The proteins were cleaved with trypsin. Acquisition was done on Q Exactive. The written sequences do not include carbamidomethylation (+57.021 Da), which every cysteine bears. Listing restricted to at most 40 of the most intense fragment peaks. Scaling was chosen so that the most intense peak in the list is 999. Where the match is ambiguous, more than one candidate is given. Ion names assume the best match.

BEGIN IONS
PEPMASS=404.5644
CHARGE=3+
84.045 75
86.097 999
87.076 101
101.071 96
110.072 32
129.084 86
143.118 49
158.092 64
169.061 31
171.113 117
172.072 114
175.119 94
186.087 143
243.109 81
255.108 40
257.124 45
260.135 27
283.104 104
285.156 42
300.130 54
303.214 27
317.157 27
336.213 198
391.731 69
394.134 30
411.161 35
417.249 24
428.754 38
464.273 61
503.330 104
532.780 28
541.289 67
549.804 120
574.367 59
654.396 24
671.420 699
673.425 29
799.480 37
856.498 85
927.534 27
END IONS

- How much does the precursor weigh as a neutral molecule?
  A neutral mass of 1210.671 Da follows from (m/z − 1.00728) × 3.

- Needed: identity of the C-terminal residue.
  R = arginine.

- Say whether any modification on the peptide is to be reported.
  No modifications to list.

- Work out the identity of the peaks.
  175.119: y1 +R, 303.214: y2 +K, 503.330: y4 +SI, 574.367: y5 +A, 671.420: y6 +P, 336.213: y6++, 799.480: y7 +Q, 856.498: y8 +G, 428.754: y8++, 927.534: y9 +A, 464.273: y9++, 549.804: y11++ +GN, 171.113: b2 +IG, 285.156: b3 +N, 158.092: y1-NH3, 654.396: y6-NH3, 391.731: y7-NH3++, 541.289: y11-NH3++, 143.118: a2, 172.072: internal-GN, 186.087: internal-NA, 243.109: internal-GNA, 257.124: internal-AGQ, 300.130: internal-GNAG, 84.045: immonium Q-NH3, 86.097: immonium L/I, 101.071: immonium Q

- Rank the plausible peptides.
  IGNAGQPASIKR
Assignment confidence: 0.90